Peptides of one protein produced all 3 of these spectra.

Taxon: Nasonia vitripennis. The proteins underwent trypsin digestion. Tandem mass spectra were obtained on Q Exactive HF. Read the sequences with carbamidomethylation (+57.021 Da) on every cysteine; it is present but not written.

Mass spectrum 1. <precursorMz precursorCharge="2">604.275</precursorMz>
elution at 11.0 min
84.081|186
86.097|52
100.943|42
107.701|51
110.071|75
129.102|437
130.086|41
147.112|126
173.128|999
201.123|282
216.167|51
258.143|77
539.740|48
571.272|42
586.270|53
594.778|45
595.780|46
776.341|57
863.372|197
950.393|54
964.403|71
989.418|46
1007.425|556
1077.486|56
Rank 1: SLGSSEQDEQK, 99%
Peaks accounted for: {"84.081": "imm. K-NH3", "86.097": "imm. L/I", "129.102": "y1-H2O", "130.086": "y1-NH3", "147.112": "y1", "173.128": "a2", "201.123": "b2", "258.143": "b3", "776.341": "y6", "863.372": "y7", "989.418": "y9-H2O", "1007.425": "y9"}

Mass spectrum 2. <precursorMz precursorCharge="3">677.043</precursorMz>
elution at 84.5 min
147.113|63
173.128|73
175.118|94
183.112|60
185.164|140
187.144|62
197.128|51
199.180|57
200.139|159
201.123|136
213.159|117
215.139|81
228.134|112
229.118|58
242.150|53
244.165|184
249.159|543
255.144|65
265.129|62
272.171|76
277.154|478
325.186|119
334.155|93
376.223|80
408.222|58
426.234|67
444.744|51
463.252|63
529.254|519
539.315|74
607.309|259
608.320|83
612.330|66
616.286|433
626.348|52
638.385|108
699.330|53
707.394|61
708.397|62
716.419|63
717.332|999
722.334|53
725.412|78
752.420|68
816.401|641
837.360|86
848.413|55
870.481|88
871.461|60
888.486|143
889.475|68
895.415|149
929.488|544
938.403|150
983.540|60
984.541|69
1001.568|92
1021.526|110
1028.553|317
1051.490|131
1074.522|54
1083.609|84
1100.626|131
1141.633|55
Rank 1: LYVSPLNTLVIVTSPCPR, 99%
Peaks accounted for: {"173.128": "internal VT-CO", "175.118": "y1", "183.112": "internal VT-H2O", "185.164": "internal LV-CO", "187.144": "internal TL-CO", "197.128": "internal TL-H2O", "200.139": "internal LN-CO", "201.123": "internal VT", "213.159": "internal LV", "215.139": "internal TL", "228.134": "internal LN", "249.159": "a2", "255.144": "y2-NH3", "265.129": "y4++", "272.171": "y2", "277.154": "b2", "325.186": "internal PLN", "376.223": "b3", "426.234": "internal PLNT", "463.252": "b4", "529.254": "y4", "539.315": "internal PLNTL", "616.286": "y5", "638.385": "internal PLNTLV", "699.330": "y6-H2O", "717.332": "y6", "816.401": "y7", "871.461": "b8-NH3", "888.486": "b8", "929.488": "y8", "984.541": "b9-NH3", "1001.568": "b9", "1028.553": "y9", "1083.609": "b10-NH3", "1100.626": "b10", "1141.633": "y10"}

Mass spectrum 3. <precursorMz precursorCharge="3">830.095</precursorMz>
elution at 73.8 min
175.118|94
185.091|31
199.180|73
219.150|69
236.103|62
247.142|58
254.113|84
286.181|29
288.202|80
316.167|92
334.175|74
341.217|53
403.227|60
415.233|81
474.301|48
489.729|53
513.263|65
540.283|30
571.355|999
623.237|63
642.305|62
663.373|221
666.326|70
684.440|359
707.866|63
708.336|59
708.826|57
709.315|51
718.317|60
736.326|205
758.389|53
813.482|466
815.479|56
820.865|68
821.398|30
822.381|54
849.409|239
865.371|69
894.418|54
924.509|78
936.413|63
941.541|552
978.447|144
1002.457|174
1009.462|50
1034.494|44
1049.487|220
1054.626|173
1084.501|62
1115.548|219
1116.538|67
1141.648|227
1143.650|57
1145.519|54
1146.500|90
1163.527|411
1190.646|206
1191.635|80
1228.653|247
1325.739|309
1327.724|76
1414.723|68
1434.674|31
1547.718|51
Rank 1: GPHSEDIIEANPSSLQEIPSVIR, 99%
Peaks accounted for: {"175.118": "y1", "185.091": "internal PS", "286.181": "y5++", "288.202": "y2", "474.301": "y4", "489.729": "b9++", "513.263": "internal PSSLQ", "571.355": "y5", "623.237": "b6", "642.305": "internal PSSLQE", "663.373": "y12++", "684.440": "y6", "708.826": "b14-H2O++", "709.315": "b14-NH3++", "718.317": "b7-H2O", "736.326": "b7", "813.482": "y7", "849.409": "b8", "894.418": "b17-NH3++", "924.509": "y8-NH3", "941.541": "y8", "978.447": "b9", "1049.487": "b10", "1054.626": "y9", "1141.648": "y10", "1145.519": "b11-H2O", "1146.500": "b11-NH3", "1163.527": "b11", "1325.739": "y12", "1547.718": "b15"}

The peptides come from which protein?
Uncharacterized protein (A0A7M7HDN0).

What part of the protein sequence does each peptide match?
SLGSSEQDEQK (283-293), LYVSPLNTLVIVTSPCPR (345-362), GPHSEDIIEANPSSLQEIPSVIR (374-396).

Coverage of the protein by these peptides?
52 of its 548 residues (9%).